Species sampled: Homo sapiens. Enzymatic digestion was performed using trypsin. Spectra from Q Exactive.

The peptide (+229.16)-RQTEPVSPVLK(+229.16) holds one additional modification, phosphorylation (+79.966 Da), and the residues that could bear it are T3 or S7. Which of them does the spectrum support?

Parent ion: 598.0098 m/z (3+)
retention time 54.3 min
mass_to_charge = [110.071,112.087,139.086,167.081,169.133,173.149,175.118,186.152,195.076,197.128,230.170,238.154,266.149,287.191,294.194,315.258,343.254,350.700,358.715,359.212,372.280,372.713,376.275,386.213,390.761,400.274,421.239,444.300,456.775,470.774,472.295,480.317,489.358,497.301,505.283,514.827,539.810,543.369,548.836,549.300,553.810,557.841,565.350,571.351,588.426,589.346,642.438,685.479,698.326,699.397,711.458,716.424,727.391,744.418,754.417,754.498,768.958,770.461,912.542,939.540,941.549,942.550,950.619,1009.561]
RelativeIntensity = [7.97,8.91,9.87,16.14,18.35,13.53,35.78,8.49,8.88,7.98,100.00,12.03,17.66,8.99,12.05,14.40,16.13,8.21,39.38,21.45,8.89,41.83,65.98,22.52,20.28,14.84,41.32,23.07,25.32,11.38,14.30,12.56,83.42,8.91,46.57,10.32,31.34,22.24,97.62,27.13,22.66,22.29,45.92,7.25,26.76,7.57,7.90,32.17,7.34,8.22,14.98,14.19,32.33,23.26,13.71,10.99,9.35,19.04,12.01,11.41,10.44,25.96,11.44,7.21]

A modification at S7 accounts for b4++ at 372.713, b5++ at 421.239 and b4+ at 744.418, whereas one at T3 does not. The site of modification is S7; the peptide is (+229.16)-RQTEPVS(+79.97)PVLK(+229.16).

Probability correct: 99%
Identified fragments: 376.275 -> y1+; 489.358 -> y2+; 588.426 -> y3+; 685.479 -> y4+; 744.418 -> b4+; 372.713 -> b4++; 421.239 -> b5++; 470.774 -> b6++; 754.498 -> y5-H3PO4+; 950.619 -> y7-H3PO4+; 497.301 -> b2-NH3+; 727.391 -> b4-NH3+; 1009.561 -> b7-H3PO4+; 505.283 -> b7-H3PO4++; 553.810 -> b8-H3PO4++; 716.424 -> a4+; 565.350 -> precursor-H3PO4+++; 112.087 -> immonium R-NH3; 230.170 -> cleaved tag